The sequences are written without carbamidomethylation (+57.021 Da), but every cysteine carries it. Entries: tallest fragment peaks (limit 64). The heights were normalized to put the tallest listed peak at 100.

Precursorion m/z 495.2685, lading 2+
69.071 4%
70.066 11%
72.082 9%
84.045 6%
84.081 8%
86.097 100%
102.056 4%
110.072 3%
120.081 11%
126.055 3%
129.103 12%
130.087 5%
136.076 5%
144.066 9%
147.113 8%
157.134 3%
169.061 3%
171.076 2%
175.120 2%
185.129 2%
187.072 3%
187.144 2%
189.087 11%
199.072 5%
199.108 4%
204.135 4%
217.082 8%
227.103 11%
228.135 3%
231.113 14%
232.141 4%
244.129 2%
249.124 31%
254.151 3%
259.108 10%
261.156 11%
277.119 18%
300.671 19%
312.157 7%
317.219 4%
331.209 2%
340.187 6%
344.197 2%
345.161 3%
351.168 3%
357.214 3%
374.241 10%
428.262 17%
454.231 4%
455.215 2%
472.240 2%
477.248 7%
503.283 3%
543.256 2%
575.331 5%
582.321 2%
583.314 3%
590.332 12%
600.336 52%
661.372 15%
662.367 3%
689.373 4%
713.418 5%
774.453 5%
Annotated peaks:
m/z 70.066: imm. P
m/z 84.045: imm. E-H2O
m/z 84.081: imm. K-NH3
m/z 86.097: imm. L/I
m/z 102.056: a1
m/z 120.081: imm. F
m/z 129.103: y1-H2O
m/z 130.087: y1-NH3
m/z 147.113: y1
m/z 199.108: int PE-CO
m/z 227.103: int PE
m/z 228.135: int LN
m/z 244.129: y2-NH3
m/z 249.124: a2
m/z 259.108: b2-H2O
m/z 261.156: y2
m/z 277.119: b2
m/z 300.671: y5^2+
m/z 340.187: int IPE
m/z 357.214: y6^2+
m/z 374.241: y3
m/z 454.231: int PELN
m/z 503.283: y4
m/z 582.321: y5-H2O
m/z 583.314: y5-NH3
m/z 600.336: y5
m/z 713.418: y6
Assignment: EFIPELNK (confidence 99%)
Modified residues: none
Error: -0.5 ppm
Backbone bonds with an ion: 6 of 7
Protein match: Flagellar L-ring protein (flgH, O25092)
Probable co-eluting peptide: DTLAICLGK, charge 2, m/z 495.77; its peaks: y2 204.135, b2 217.082, y3 317.219, y4 477.248, y5 590.332, y6 661.372, y7 774.453

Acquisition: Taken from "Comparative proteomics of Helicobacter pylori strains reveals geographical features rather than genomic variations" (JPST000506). Sample conditions: organism: Helicobacter pylori. Proteolytic enzyme: trypsin.